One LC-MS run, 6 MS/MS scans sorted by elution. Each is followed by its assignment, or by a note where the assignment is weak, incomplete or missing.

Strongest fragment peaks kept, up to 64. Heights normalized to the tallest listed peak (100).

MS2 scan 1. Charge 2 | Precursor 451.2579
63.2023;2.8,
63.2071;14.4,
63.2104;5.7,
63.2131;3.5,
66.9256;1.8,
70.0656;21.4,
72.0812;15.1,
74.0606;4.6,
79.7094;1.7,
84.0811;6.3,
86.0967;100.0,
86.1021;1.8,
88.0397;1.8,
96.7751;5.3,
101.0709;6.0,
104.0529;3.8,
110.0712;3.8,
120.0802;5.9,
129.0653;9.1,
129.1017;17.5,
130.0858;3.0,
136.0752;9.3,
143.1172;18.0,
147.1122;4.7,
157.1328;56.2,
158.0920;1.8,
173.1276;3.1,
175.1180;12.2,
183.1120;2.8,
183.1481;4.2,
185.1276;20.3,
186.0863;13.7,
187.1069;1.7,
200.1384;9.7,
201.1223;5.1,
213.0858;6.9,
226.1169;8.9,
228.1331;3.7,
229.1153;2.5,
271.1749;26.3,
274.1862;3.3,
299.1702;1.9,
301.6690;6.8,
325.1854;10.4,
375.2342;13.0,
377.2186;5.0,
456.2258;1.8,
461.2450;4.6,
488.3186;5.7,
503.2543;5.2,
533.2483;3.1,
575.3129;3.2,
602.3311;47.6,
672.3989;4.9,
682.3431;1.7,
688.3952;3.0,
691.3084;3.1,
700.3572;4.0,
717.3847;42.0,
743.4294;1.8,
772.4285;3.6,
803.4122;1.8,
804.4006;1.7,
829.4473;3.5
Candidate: AINDLTVR
Reliability: fairly confident, 85%
Theoretical neutral mass: 900.5029 Da
Residues the ladder does not order: A1-I2
Fragment assignments: {"imm. V": 72.0812, "imm. T": 74.0606, "imm. L/I": 86.0967, "imm. D": 88.0397, "a2": 157.1328, "y1-NH3": 158.0920, "TV-CO internal": 173.1276, "y1": 175.1180, "TV-H2O internal": 183.1120, "b2": 185.1276, "IN-CO internal": 200.1384, "TV internal": 201.1223, "IN internal": 228.1331, "DL internal": 229.1153, "a3": 271.1749, "y2": 274.1862, "b3": 299.1702, "y3": 375.2342, "y4": 488.3186, "y6-NH3": 700.3572, "y6": 717.3847}

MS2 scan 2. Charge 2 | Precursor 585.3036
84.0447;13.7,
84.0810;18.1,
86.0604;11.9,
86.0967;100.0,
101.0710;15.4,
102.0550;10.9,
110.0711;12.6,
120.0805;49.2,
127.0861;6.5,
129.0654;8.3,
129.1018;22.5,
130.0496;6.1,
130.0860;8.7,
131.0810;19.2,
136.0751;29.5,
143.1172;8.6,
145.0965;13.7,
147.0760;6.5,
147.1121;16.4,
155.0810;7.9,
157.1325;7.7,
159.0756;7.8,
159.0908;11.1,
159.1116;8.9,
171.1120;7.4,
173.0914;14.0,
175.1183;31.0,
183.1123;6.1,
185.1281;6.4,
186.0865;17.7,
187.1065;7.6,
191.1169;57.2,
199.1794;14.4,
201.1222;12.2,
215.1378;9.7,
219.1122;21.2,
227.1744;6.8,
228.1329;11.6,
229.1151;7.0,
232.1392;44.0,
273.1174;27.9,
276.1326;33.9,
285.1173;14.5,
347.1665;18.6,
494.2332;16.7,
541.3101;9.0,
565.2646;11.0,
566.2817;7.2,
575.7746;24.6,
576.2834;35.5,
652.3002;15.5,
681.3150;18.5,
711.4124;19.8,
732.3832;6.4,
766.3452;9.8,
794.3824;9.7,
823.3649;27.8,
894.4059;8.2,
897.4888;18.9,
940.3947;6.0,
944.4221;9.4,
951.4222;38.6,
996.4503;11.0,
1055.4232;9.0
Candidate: [Carbamidomethyl]-TNWGIGHSIK
Reliability: tentative, 45%
Also possible: [Carbamidomethyl]-TNWGIGHSLK (doubtful, 20%)
I/L variants: identical fragment masses.
Fragment assignments (top candidate): {"imm. K-NH3": 84.0810, "imm. L/I": 86.0967, "imm. H": 110.0711, "y1-H2O": 129.1018, "y1-NH3": 130.0860, "a1": 131.0810, "y1": 147.1121, "b1": 159.0756, "imm. W": 159.0908, "GIG internal": 228.1329, "b2": 273.1174, "y5": 541.3101, "y7": 711.4124, "y8": 897.4888}

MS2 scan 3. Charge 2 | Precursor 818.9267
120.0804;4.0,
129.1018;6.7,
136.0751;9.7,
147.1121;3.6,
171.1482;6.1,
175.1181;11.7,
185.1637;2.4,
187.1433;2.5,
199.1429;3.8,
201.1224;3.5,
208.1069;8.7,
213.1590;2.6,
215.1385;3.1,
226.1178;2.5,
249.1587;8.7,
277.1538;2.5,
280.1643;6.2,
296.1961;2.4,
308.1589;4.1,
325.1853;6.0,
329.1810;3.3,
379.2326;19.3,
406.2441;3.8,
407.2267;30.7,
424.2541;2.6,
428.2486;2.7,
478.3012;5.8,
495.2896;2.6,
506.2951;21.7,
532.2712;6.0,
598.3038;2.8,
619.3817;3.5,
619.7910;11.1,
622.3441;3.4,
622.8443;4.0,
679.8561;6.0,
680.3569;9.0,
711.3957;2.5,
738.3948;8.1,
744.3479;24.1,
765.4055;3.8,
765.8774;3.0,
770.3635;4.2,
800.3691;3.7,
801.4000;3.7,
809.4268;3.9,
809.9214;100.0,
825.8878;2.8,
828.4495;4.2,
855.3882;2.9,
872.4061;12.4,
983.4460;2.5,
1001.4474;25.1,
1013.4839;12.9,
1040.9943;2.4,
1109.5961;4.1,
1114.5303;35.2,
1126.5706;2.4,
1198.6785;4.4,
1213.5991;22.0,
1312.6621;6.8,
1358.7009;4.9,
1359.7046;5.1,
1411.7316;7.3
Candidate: none found

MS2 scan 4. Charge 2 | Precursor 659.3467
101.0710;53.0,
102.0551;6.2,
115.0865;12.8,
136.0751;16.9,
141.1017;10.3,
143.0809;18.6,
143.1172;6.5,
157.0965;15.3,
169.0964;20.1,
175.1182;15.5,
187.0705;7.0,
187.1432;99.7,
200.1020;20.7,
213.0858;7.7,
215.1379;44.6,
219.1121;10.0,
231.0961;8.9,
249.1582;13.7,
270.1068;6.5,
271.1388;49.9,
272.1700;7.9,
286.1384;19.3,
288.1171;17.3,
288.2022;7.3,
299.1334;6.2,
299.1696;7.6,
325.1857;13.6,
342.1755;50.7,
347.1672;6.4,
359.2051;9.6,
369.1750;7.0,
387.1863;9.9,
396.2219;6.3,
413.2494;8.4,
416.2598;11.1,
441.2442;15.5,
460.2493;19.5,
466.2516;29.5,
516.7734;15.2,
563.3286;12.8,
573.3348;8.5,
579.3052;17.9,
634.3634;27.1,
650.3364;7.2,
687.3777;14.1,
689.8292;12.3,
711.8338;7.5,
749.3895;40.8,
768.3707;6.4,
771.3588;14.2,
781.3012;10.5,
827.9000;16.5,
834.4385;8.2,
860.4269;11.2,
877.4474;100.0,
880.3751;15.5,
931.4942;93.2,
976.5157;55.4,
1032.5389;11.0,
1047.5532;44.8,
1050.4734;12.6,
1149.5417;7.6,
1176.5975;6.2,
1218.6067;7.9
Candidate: VGETPFNLTSPR
Reliability: fairly confident, 90%
Theoretical neutral mass: 1316.6725 Da
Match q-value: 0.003
Residues the ladder does not order: none
Fragment assignments: {"imm. E": 102.0551, "b2": 157.0965, "y1": 175.1182, "GET-H2O internal": 270.1068, "y2": 272.1700, "b3": 286.1384, "GET internal": 288.1171, "y3-NH3": 342.1755, "y3": 359.2051, "b4-H2O": 369.1750, "b4": 387.1863, "y4": 460.2493, "y8^2+": 466.2516, "y9^2+": 516.7734, "y5": 573.3348, "p-H2O^2+": 650.3364, "y6": 687.3777, "y7": 834.4385, "y8": 931.4942, "y9": 1032.5389, "y11": 1218.6067}

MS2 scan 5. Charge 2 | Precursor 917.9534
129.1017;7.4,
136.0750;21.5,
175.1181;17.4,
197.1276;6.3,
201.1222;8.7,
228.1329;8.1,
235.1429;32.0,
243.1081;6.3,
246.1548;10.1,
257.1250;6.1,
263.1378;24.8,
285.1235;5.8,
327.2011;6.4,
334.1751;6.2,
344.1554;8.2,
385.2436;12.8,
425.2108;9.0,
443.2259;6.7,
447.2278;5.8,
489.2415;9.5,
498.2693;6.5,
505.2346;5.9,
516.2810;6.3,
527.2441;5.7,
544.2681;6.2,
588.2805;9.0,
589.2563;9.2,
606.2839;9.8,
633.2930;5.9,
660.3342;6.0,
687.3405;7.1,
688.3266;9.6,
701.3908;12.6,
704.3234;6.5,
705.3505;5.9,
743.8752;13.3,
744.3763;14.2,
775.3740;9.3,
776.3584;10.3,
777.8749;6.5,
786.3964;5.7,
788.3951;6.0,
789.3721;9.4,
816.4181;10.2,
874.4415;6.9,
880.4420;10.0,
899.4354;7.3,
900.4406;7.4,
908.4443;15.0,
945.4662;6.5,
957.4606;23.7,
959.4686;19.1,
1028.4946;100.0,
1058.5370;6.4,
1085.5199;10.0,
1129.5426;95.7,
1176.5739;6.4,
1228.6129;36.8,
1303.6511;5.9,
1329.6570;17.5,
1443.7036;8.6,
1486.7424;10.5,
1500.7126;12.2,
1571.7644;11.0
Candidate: MSKTPLTEAVAAADSQGR at M+2
Reliability: fairly confident, 90%
Theoretical neutral mass: 1831.9098 Da
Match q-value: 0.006
Residues the ladder does not order: M1-K3, T4-L6, T7-E8, A13-D14, S15-G17
Fragment assignments: {"y1": 175.1181, "y4": 447.2278, "y12^2+": 588.2805, "y6": 633.2930, "y7": 704.3234, "y15^2+": 743.8752, "y15^2+ M+1": 744.3763, "y8": 775.3740, "y9": 874.4415, "p-NH3^2+": 908.4443, "y10": 945.4662, "b9": 959.4686, "b10": 1058.5370, "y15": 1486.7424}

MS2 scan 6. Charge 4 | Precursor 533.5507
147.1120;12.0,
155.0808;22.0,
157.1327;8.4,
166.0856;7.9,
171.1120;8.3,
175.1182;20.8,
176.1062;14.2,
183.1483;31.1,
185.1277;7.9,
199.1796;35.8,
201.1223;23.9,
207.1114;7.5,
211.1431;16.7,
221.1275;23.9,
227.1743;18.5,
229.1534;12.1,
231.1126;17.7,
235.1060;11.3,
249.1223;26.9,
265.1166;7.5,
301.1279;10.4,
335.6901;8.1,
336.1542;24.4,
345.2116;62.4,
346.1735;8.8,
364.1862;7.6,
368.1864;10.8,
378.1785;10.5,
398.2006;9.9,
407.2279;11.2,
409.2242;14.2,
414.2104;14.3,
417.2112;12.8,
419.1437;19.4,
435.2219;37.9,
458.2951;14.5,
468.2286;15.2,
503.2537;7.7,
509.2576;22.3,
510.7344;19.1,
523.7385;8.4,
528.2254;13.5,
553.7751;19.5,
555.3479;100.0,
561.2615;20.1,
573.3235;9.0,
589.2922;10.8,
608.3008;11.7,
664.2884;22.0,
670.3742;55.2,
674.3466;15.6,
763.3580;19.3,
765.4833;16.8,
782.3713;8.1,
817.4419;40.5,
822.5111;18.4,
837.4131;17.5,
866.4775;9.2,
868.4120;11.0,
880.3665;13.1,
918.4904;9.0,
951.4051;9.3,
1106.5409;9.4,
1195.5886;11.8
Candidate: IIETADHTAATAIGPIPLPTK at M+1
Reliability: fairly confident, 90%
Theoretical neutral mass: 2129.1732 Da
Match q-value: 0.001
Residues the ladder does not order: E3-A12, P15-I16, P19-T20
Fragment assignments: {"y1": 147.1120, "a2": 199.1796, "b2": 227.1743, "y3": 345.2116, "y4": 458.2951, "b10-H2O^2+": 503.2537, "b11-H2O^2+": 553.7751, "y5": 555.3479, "b12-H2O^2+": 589.2922, "b14-H2O^2+": 674.3466, "y7": 765.4833, "y8": 822.5111, "b11-H2O": 1106.5409, "b12": 1195.5886}

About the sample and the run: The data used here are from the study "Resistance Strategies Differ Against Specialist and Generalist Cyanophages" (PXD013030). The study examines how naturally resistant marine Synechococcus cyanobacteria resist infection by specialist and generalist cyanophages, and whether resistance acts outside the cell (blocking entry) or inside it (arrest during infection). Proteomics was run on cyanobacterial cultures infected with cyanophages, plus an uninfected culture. Recorded for this sample: organism: Synechococcus; treatment: cyanophage infection. The protein sample was treated with trypsin for digestion. MS/MS on Q Exactive, fragmentation by HCD.